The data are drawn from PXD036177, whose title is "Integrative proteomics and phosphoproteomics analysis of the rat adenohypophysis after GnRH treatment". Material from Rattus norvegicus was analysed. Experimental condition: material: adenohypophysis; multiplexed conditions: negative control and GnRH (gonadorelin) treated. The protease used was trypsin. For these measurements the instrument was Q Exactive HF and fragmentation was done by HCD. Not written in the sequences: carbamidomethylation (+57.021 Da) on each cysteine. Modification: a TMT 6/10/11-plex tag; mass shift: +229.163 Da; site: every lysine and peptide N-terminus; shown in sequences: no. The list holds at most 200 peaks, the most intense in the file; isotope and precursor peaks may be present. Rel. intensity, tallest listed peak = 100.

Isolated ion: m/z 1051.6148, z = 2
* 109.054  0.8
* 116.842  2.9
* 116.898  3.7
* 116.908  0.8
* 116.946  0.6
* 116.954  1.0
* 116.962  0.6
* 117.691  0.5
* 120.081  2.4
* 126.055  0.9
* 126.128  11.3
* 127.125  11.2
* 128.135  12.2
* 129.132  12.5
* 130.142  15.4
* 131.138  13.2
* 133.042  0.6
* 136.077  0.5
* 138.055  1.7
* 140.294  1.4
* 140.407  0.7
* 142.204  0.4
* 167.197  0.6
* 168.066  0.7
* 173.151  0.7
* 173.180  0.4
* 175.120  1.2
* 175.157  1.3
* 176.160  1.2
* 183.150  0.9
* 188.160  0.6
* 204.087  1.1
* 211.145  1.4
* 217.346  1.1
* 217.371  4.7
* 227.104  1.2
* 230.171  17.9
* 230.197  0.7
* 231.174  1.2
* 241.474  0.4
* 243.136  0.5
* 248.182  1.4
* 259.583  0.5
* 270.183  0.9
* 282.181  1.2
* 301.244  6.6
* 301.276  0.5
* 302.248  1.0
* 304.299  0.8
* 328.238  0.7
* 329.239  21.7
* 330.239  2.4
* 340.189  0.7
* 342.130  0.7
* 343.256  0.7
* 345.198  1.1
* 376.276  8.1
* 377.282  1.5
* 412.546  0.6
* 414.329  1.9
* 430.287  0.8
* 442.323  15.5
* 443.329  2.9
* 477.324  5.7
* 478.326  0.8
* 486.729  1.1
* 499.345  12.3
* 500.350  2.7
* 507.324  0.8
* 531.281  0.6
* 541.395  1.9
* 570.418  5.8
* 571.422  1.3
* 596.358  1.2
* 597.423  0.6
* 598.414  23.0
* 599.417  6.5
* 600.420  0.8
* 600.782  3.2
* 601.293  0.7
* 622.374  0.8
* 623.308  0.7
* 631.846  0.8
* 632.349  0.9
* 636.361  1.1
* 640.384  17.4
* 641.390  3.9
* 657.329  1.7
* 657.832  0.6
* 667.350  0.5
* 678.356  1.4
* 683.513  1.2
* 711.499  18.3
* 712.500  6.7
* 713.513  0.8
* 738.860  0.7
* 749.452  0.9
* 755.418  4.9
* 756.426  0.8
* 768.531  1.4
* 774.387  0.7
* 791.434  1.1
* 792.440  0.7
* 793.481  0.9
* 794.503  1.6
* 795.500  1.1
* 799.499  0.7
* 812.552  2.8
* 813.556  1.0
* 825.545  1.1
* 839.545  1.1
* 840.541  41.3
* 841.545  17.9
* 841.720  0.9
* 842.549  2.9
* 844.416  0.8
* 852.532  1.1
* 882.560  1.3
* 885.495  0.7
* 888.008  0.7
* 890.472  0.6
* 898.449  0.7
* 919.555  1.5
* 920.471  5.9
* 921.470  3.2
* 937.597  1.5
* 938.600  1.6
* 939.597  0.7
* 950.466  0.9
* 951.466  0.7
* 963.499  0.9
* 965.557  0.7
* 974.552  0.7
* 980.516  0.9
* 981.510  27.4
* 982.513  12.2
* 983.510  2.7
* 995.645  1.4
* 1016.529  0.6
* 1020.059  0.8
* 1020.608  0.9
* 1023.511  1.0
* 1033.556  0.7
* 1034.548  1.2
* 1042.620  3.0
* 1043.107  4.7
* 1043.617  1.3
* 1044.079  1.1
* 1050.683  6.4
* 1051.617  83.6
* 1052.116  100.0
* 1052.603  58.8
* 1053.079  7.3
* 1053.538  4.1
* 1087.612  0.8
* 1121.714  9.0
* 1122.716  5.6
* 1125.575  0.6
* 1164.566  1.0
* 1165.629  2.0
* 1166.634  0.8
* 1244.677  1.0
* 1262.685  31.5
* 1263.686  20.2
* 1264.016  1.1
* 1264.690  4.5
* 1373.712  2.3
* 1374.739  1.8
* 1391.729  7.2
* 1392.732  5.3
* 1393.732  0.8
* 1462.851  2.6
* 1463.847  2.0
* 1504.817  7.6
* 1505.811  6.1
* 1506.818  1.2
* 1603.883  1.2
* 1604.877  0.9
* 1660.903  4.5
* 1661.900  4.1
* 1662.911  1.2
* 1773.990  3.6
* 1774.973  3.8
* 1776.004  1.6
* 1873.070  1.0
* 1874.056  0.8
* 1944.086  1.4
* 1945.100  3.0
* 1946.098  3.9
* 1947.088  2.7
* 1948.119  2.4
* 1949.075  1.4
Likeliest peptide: VIGVLEPLAPEDYTK - 99%
Modifications: only the fixed ones
Calculated monoisotopic mass: 2101.2077 Da
Mass error: +3.5 ppm
Bonds covered: 12 of 14
Protein's organism: Rattus norvegicus
Residues the ladder does not order: L8-A9, P10-E11
Labelled peaks: 126.128: tag reporter, 127.125: tag reporter, 128.135: tag reporter, 129.132: tag reporter, 130.142: tag reporter, 131.138: tag reporter, 136.077: Y immonium, 183.150: int(PL-CO), 211.145: int(PL), 227.104: int(EP), 230.171: cleaved tag, 231.174: cleaved tag M+1, 243.136: int(LE), 270.183: int(IGV), 282.181: int(PLA), 301.244: a1, 302.248: a1 M+1, 329.239: b1, 340.189: int(LEP), 342.130: int(PED), 376.276: y1, 377.282: y1 M+1, 414.329: a2, 442.323: b2, 443.329: b2 M+1, 477.324: y2, 478.326: y2 M+1, 499.345: b3, 500.350: b3 M+1, 570.418: a4, 571.422: a4 M+1, 598.414: b4, 599.417: b4 M+1, 600.420: b4 M+2, 622.374: y3-H2O, 623.308: int(PLAPED), 631.846: y9++, 632.349: y9++ M+1, 640.384: y3, 641.390: y3 M+1, 711.499: b5, 712.500: b5 M+1, 755.418: y4, 756.426: y4 M+1, 812.552: a6, 813.556: a6 M+1, 840.541: b6, 841.545: b6 M+1, 842.549: b6 M+2, 937.597: b7, 938.600: b7 M+1, 939.597: b7 M+2, 963.499: y6-H2O, 981.510: y6, 982.513: y6 M+1, 983.510: y6 M+2, 1043.107: precursor-NH3++, 1043.617: precursor-NH3++ M+1, 1051.617: precursor++, 1052.116: precursor++ M+1, 1121.714: b9, 1122.716: b9 M+1, 1165.629: y8, 1166.634: y8 M+1, 1244.677: y9-H2O, 1262.685: y9, 1263.686: y9 M+1, 1264.690: y9 M+2, 1373.712: y10-H2O, 1391.729: y10, 1392.732: y10 M+1, 1393.732: y10 M+2, 1462.851: b12, 1463.847: b12 M+1, 1504.817: y11, 1505.811: y11 M+1, 1506.818: y11 M+2, 1603.883: y12, 1604.877: y12 M+1, 1660.903: y13, 1661.900: y13 M+1, 1662.911: y13 M+2, 1773.990: y14